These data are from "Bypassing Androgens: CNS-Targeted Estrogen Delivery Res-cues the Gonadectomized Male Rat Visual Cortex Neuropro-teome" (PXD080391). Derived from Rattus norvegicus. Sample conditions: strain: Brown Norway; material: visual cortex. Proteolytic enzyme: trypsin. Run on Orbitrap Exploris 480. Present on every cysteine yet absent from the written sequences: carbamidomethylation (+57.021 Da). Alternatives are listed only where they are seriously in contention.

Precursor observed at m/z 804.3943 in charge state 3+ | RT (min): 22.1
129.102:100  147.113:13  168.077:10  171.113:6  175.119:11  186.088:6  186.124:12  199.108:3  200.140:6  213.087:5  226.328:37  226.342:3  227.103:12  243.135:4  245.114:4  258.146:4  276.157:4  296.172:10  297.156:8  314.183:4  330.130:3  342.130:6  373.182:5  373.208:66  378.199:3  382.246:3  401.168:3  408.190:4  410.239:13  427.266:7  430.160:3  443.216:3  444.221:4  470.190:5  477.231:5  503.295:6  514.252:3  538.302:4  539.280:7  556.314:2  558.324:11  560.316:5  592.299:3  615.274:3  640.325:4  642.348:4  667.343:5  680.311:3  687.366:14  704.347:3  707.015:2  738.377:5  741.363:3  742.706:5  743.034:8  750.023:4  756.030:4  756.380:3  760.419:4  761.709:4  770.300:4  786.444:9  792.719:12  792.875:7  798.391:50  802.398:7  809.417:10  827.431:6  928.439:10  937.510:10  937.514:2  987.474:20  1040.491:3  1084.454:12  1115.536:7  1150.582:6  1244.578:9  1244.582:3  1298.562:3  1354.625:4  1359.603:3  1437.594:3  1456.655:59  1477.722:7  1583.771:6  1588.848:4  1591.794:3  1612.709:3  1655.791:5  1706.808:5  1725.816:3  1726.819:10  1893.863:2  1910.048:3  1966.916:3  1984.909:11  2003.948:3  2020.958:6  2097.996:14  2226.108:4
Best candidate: QGKLEEAAKPDEQGQDEGKPEK [0.99]
Modifications: none
Calculated mass: 2410.1612 Da
Bond coverage: 20 of 21
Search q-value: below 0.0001
Protein's organism: Rattus norvegicus
Neutral mass: 2410.161 Da
Peak assignments:
  147.113 y1
  276.157 y2
  373.208 y3
  558.324 y5
  687.366 y6
  802.398 y7
  987.474 y9
  1115.536 y10
  1244.578 y11
  1359.603 y12
  680.311 y12++
  1456.655 y13
  792.875 y14++
  1655.791 y15
  1726.819 y16
  928.439 y17++
  1984.909 y18
  2097.996 y19
  2226.108 y20
  742.706 y20+++
  761.709 y21+++
  186.088 b2
  314.183 b3
  427.266 b4
  556.314 b5
  827.431 b8
  741.363 b14++
  129.102 y1-H2O
  258.146 y2-H2O
  1966.916 y18-H2O
  1040.491 y19-H2O++
  168.077 b2-H2O
  296.172 b3-H2O
  297.156 b3-NH3
  410.239 b4-NH3
  538.302 b5-H2O
  539.280 b5-NH3
  667.343 b6-H2O
  738.377 b7-H2O
  809.417 b8-H2O
  937.510 b9-H2O
  1150.582 b11-NH3
  704.347 b13-NH3++
  1706.808 b16-H2O
  1893.863 b18-NH3
  2020.958 b19-H2O
  798.391 precursor-H2O+++
  186.124 internal-GK
  199.108 internal-PE-CO
  200.140 internal-AK
  213.087 internal-PD
  227.103 internal-PE
  243.135 internal-LE
  330.130 internal-EEA
  342.130 internal-PDE
  401.168 internal-EEAA
  430.160 internal-DEQG
  443.216 internal-LEEA
  470.190 internal-PDEQ